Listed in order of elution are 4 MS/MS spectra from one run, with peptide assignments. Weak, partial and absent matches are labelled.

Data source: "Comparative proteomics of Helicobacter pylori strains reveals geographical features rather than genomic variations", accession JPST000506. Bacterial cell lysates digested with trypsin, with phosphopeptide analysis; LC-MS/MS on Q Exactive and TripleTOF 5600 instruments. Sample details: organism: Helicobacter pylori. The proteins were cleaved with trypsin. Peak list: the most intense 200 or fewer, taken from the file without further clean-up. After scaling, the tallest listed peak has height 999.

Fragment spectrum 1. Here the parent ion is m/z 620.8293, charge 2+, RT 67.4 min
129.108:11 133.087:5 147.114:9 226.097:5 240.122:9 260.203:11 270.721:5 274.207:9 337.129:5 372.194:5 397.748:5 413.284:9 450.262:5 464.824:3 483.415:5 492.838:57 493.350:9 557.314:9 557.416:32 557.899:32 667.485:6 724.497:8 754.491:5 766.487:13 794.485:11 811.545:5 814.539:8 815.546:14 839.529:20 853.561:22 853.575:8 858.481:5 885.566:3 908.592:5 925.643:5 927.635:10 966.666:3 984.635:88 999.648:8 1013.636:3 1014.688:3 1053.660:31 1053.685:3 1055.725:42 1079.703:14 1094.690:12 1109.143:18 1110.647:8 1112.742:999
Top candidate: not identified
Measured neutral mass: 1239.644 Da

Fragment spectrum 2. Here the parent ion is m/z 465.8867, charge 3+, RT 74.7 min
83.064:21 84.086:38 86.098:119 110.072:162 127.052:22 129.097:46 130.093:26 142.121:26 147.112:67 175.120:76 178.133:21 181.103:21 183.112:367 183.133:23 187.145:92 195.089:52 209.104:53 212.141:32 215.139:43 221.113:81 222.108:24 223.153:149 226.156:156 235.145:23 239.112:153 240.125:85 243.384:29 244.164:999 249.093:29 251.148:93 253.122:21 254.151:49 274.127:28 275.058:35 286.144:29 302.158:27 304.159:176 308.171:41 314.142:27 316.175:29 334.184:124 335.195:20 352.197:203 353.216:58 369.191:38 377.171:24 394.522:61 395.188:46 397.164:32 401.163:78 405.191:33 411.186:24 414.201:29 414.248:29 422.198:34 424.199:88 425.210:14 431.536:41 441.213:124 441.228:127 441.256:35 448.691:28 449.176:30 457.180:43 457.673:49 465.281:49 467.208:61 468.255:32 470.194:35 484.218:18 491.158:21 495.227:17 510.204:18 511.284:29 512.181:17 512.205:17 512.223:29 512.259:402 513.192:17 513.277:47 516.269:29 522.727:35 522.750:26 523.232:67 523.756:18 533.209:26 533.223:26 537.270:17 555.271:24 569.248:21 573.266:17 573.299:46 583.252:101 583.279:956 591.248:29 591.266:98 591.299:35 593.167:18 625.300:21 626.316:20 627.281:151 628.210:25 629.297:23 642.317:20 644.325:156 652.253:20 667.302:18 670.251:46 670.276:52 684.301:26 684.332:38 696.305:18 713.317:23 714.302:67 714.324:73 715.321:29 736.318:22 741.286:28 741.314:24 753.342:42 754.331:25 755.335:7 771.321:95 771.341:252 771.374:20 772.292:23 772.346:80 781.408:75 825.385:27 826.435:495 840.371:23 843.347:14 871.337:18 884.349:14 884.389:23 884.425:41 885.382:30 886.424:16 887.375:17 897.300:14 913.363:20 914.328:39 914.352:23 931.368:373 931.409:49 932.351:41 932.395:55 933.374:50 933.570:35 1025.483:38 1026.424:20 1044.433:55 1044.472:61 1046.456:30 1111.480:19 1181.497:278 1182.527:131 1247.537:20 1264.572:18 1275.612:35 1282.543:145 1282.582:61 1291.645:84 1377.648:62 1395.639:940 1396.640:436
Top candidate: ITHIC(+57.02)GSDAHER
P(correct): 99%
Alternative assignments: n/a
PTMs: carbamidomethylation on C5
Elemental formula: C56H90N20O20S
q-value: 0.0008
Taxon: Helicobacter pylori
Measured neutral mass: 1394.638 Da
Peak annotations:
mz,ion
86.098,imm L/I
110.072,imm H
175.120,y1
187.145,a2
215.139,b2
221.113,y3²⁺
304.159,y2
314.142,y5²⁺
334.184,b3-H2O
352.197,b3
377.171,y7-H2O²⁺
424.199,y3-NH3
441.213,y3
457.180,y8-H2O²⁺
457.673,y8-NH3²⁺
495.227,y4-NH3
512.223,THIC(+57.02) internal
512.259,y4
522.727,y9²⁺
591.266,y10²⁺
625.300,b5
627.281,y5
696.305,y6-H2O
714.324,y6
753.342,y7-H2O
771.341,y7
772.346,y7 isotope
884.389,b8
913.363,y8-H2O
914.328,y8-NH3
931.368,y8
1026.424,y9-H2O
1044.472,y9
1181.497,y10
1282.543,y11
1395.639,parent
1396.640,parent isotope

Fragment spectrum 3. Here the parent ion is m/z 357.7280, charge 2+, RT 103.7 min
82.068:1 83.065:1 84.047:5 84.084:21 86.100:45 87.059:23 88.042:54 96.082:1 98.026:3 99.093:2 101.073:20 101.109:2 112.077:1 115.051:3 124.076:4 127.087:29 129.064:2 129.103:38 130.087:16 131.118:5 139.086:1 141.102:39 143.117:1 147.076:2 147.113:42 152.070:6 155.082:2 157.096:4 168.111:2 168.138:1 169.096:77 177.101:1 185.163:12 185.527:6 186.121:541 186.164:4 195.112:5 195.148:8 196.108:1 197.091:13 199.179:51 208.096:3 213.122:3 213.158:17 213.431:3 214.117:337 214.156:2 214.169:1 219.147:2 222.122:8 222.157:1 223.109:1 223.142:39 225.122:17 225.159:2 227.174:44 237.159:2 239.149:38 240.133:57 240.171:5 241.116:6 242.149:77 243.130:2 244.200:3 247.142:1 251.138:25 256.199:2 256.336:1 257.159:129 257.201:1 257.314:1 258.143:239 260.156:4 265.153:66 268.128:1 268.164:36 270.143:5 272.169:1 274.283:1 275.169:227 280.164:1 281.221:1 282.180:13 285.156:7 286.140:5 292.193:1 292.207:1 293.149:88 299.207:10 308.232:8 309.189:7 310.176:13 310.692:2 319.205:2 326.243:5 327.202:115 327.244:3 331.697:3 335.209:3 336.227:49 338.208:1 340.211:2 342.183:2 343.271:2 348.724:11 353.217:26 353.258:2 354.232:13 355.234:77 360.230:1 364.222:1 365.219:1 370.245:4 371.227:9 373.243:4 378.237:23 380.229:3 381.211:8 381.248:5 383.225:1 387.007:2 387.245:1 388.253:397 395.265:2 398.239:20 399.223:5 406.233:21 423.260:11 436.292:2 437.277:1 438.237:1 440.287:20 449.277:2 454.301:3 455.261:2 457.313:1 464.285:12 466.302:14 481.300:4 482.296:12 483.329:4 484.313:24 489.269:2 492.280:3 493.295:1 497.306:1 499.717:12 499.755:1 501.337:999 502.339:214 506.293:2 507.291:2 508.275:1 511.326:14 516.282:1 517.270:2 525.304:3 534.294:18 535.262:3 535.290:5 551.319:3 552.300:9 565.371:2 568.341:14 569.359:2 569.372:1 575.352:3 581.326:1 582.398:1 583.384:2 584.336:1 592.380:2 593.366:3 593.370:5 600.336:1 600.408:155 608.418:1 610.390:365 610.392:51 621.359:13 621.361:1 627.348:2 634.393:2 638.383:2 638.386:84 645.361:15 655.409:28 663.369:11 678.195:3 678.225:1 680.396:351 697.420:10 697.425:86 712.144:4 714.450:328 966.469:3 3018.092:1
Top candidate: NVLGAIK
P(correct): 40%
Alternative assignments: another sequence or form (confidence 60%)
Measured neutral mass: 713.441 Da
Peak annotations:
mz,ion
129.064,GA internal
129.103,y1-H2O
130.087,y1-NH3
147.113,y1
185.163,VL-CO internal
186.121,a2
196.108,b2-H2O
197.091,b2-NH3
213.158,VL internal
214.117,b2
242.149,LGA internal
292.193,y6-NH3²⁺
299.207,a3
309.189,b3-H2O
310.176,b3-NH3
327.202,b3
348.724,parent-H2O²⁺
355.234,LGAI internal
370.245,y4-H2O
371.227,y4-NH3
388.253,y4
438.237,b5-NH3
455.261,b5
484.313,y5-NH3
501.337,y5
502.339,y5 isotope
551.319,b6-NH3
568.341,b6
583.384,y6-NH3
600.408,y6
714.450,parent

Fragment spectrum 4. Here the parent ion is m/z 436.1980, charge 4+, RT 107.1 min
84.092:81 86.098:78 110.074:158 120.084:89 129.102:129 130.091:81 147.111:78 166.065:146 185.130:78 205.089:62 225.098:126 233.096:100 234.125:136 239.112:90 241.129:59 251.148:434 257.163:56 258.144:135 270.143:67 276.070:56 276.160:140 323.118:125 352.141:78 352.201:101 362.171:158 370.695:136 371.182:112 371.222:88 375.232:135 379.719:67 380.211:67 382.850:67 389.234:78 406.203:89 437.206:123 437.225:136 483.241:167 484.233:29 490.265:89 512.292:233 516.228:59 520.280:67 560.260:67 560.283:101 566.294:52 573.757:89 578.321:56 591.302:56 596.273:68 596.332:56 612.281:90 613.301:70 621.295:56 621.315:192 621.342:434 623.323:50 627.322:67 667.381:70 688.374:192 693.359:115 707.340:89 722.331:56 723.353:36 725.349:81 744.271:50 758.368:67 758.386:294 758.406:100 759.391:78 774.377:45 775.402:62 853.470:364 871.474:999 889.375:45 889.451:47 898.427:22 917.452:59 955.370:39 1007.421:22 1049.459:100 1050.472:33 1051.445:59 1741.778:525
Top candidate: SHKNEPC(+57.02)DFDHVTR
P(correct): 90%
Alternative assignments: n/a
PTMs: carbamidomethylation on C7
Elemental formula: C72H108N24O25S
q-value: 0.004
Taxon: Helicobacter pylori
Measured neutral mass: 1740.763 Da
Peak annotations:
mz,ion
110.074,imm H
120.084,imm F
225.098,b2
234.125,b4²⁺
375.232,y3
512.292,y4
516.228,y8-H2O²⁺
573.757,y9²⁺
596.273,b5
627.322,y5
774.377,y6
1049.459,y8
1050.472,y8 isotope
1741.778,parent